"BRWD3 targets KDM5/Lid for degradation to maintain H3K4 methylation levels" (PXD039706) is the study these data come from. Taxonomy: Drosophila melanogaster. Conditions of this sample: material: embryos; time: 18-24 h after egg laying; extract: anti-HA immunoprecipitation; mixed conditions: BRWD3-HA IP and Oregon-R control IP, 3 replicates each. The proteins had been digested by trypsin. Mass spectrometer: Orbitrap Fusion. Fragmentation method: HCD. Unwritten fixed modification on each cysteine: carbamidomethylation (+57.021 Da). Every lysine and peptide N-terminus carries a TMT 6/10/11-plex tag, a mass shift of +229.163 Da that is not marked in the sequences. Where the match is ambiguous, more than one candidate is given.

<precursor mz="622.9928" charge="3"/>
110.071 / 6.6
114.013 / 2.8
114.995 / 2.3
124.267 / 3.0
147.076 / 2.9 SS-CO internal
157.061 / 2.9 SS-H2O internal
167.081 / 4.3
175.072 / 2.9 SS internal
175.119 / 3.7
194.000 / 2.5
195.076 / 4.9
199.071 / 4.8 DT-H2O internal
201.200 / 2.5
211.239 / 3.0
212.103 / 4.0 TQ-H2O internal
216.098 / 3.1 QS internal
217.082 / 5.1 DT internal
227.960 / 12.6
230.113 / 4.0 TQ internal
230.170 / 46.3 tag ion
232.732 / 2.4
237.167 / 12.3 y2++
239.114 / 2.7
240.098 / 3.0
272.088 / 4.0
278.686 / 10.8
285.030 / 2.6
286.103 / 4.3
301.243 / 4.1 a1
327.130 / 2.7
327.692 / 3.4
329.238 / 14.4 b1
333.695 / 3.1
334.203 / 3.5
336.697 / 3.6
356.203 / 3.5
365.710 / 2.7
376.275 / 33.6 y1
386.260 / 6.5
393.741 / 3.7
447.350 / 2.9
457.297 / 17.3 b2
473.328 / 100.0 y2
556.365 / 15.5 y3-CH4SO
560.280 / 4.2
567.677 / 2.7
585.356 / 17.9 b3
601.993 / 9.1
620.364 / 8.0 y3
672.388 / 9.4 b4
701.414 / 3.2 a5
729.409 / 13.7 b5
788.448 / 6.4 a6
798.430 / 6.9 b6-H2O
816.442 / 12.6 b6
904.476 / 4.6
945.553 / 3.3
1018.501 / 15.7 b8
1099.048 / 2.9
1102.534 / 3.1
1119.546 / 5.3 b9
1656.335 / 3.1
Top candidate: VQQSGSSDTQM(ox)PK
Estimated probability: 0.99
PTMs: oxidation on M11
Elemental formula: C71[13C]8H133N19[15N]2O28S
Monoisotopic mass: 1865.9559 Da
Precursor mass error: +0.4 ppm
Matched intensity: 72%
From protein: Cell division cycle 16 (Cdc16, Q9VCN6)
Residues: 266-278
Protein's organism: Drosophila melanogaster
Observed mass: 1865.957 Da
Order not fixed by the main ion series: S7-D8